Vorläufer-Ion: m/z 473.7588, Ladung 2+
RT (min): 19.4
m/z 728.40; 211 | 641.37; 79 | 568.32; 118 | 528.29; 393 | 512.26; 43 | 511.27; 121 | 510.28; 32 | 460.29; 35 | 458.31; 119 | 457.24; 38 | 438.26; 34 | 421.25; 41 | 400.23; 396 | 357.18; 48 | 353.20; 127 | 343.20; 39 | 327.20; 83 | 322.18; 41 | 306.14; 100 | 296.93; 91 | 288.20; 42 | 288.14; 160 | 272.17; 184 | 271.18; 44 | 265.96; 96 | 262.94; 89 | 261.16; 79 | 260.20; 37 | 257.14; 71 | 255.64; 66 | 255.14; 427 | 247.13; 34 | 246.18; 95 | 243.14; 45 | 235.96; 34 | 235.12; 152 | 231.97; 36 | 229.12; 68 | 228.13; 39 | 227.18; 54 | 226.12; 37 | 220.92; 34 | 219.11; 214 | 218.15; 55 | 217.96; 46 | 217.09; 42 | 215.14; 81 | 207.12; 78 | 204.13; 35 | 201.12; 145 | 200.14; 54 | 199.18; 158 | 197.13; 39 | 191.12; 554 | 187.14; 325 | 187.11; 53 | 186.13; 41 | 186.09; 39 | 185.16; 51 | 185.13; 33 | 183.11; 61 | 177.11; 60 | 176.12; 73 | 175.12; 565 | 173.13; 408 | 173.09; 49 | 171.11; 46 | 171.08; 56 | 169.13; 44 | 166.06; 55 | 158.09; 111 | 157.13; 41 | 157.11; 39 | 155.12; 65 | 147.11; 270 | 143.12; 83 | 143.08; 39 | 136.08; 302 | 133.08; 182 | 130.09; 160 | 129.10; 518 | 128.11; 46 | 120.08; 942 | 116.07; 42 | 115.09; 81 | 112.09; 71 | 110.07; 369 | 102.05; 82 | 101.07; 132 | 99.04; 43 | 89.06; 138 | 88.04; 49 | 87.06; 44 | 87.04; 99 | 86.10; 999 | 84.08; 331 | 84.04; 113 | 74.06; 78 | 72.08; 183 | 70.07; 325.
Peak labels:
175.12  y1 +R
272.17  y2 +P
343.20  y3 +A
400.23  y4 +G
528.29  y5 +Q
641.37  y6 +I
728.40  y7 +S
219.11  b2 +AF
306.14  b3 +S
157.11  y1-H2O
158.09  y1-NH3
255.14  y2-NH3
511.27  y5-NH3
288.14  b3-H2O
191.12  a2
173.13  internal-SI-CO
183.11  internal-SI-H2O
186.09  internal-QG
201.12  internal-SI
226.12  internal-GAP
70.07  imm. P
84.04  imm. Q-NH3
86.10  imm. L/I
101.07  imm. Q
112.09  imm. R-NH3
120.08  imm. F
Best candidate: AFSIQGAPR
Probability correct: 0.99
Molecular formula: C42H67N13O12
Monoisotopic mass: 945.5032 Da
Precursor error: -0.2 ppm
Bonds covered: 7 of 8
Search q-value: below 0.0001
Order not fixed by the main ion series: A1-F2

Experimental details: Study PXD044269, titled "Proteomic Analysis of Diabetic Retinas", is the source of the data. The sample derives from Mus musculus. Conditions of this sample: strain: C57BL/6J; material: retina; extract: global proteome (no glycan enrichment). Proteins were proteolysed with trypsin. The mass spectrometer used was LTQ Orbitrap Velos, with HCD as the fragmentation method.